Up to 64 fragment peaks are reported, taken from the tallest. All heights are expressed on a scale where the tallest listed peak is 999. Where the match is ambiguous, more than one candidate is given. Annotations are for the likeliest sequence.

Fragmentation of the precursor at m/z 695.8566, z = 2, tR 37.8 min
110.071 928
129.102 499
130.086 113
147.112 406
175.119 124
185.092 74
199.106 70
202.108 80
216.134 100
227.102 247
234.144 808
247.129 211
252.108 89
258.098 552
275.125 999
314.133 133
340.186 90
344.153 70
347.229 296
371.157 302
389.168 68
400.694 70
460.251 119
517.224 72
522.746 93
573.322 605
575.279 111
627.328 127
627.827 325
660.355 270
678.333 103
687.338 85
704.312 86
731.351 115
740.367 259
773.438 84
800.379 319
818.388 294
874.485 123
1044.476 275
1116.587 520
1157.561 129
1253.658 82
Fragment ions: 275.125 -> b(2) | 110.071 -> Imm-H | 234.144 -> y(2) | 573.322 -> y(5) | 1116.587 -> y(10) | 129.102 -> y(1)-H2O | 147.112 -> y(1) | 800.379 -> b(7)-H2O | 371.157 -> b(3)-H2O | 347.229 -> y(3) | 818.388 -> b(7) | 1044.476 -> b(9) | 660.355 -> y(6) | 227.102 -> int(PE) | 247.129 -> a(2) | 314.133 -> int(SPE) | 1157.561 -> b(10) | 627.328 -> y(11)(2+) | 874.485 -> y(8) | 731.351 -> b(6) | 130.086 -> y(1)-NH3 | 216.134 -> y(2)-H2O | 522.746 -> b(9)(2+) | 340.186 -> int(PEI) | 252.108 -> int(HN) | 687.338 -> prec-NH3(2+) | 773.438 -> y(7) | 185.092 -> int(SP) | 517.224 -> b(4) | 400.694 -> b(7)-H2O(2+) | 199.106 -> int(PE-CO) | 344.153 -> int(NQT) | 389.168 -> b(3)
First choice: HHNQTLSPEISK - high
Elemental formula: C59H95N19O20
Monoisotopic mass: 1389.7001 Da
Error: -1.0 ppm
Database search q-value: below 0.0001
Protein's organism: Saccharomyces cerevisiae
Order taken from the database: P8-E9

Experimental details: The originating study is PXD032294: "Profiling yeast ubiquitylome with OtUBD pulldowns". Origin (species): Saccharomyces cerevisiae. Experimental condition: material: whole cell lysate, affinity pulldown eluate; medium: YPD; time: mid-exponential phase. Protease for the digest: trypsin. Instrument used: Q Exactive.